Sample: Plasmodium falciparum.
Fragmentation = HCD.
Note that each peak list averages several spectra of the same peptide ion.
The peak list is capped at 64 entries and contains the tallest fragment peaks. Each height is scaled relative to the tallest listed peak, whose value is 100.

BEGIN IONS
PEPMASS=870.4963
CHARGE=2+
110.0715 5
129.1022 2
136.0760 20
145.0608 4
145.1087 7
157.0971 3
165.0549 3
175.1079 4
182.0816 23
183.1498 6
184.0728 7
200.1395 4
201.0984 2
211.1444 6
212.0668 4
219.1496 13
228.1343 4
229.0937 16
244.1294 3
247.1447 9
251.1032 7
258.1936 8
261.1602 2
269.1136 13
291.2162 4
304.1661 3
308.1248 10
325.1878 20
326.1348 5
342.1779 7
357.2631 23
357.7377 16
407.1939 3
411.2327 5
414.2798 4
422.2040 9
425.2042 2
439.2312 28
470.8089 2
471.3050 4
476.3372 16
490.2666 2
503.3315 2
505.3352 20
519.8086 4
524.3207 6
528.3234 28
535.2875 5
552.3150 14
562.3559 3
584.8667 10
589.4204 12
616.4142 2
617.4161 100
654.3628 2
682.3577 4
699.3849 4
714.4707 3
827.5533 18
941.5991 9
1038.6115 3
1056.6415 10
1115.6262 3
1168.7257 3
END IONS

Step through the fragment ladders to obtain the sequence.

The 2+ precursor at m/z 870.4963 corresponds to a neutral mass of 1738.978 Da.

Series: y; read from: C-terminus; start: water plus a proton (19.018):
y1 182.0816: +163.0638 = Y
y2 269.1136: +87.0320 = S
y3 326.1348: +57.0212 = G
y4 425.2042: +99.0694 = V
Taking the last y ion from MH+ leaves 1314.78 = a gap, left open

b series, read from the N-terminus, beginning at a proton (1.007):
b1 258.1936: +257.1863 = L/I with the terminal +144.10
b2 357.2631: +99.0695 = V
b4 617.4161: +260.1530 = a gap that could be F + L/I
b5 714.4707: +97.0546 = P
b6 827.5533: +113.0826 = L/I
b7 941.5991: +114.0458 = N
b9 1168.7257: +227.1266 = a gap that could be A + R, or L/I + N, or Q + V

Between the cleavages of b 1168.7257 and y 425.2042, by the precursor mass: 147.06 = F

These singly charged ions give only part of the sequence: [iTRAQ4plex]-LV<260.1530>PLN<227.1266>FVGSY. L stands for leucine or isoleucine, which have the same mass.

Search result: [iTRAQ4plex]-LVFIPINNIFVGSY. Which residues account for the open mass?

FI accounts for the 260.1530 gap (calc. 260.152).
NI accounts for the 227.1266 gap (calc. 227.127).
Calculated mass 1738.978 Da; observed 1738.978 Da.

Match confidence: 99%
Peak labels:
mz,ion
129.10,VG-CO internal
136.08,immonium Y
145.06,GS internal
145.11,cleaved tag
157.10,VG internal
182.08,y1
183.15,IP-CO internal
200.14,IN-CO internal
201.10,NN-CO internal
211.14,IP internal
219.15,VF-CO internal
228.13,IN internal
229.09,NN internal
244.13,VGS internal
247.14,VF internal
251.10,y2-H2O
258.19,b1
261.16,FI internal
269.11,y2
304.17,FVG internal
308.12,y3-H2O
325.19,PIN internal
326.13,y3
342.18,INN internal
357.26,b2
407.19,y4-H2O
425.20,y4
439.23,PINN internal
471.31,FIPI internal
476.34,a3
552.32,PINNI internal
589.42,a4
617.42,b4
699.38,PINNIF internal
714.47,b5
827.55,b6
941.60,b7
1038.61,b8-NH3
1168.73,b9